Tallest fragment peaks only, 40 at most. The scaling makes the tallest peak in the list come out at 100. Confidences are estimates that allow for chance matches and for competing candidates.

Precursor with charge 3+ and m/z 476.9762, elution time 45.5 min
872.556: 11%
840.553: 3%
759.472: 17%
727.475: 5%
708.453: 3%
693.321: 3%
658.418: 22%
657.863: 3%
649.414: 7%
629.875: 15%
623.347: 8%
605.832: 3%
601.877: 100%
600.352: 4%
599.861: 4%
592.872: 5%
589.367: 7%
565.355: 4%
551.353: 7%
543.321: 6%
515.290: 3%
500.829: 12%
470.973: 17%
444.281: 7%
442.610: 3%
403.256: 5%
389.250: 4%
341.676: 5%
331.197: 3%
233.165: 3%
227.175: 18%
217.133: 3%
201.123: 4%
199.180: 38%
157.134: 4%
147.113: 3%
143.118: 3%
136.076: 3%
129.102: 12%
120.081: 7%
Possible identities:
1. LLTTKIGLLSTLR (0.99)
Formula: C65H121N17O18; Theoretical neutral mass: 1427.9076 Da; Precursor mass error: -0.5 ppm; Intensity explained: 73%; Neutral mass: 1427.907 Da; Order not shown by the fragments: L9-S10, T11-R13
Ion assignments: 199.180: a2, 201.123: internal-LS, 227.175: b2, 331.197: internal-TTK, 389.250: y3, 444.281: internal-LTTK, 470.973: precursor-H2O(3+), 500.829: y9(2+), 551.353: y10(2+), 589.367: y5, 592.872: y11-H2O(2+), 601.877: y11(2+), 649.414: y12-H2O(2+), 658.418: y12(2+), 727.475: b7, 759.472: y7, 840.553: b8, 872.556: y8

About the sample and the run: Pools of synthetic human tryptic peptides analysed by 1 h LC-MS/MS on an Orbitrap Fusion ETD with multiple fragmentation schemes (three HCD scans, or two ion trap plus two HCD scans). Conditions of this sample: run type: standard. Fragmentation was carried out by HCD. Origin: chemical peptide synthesis.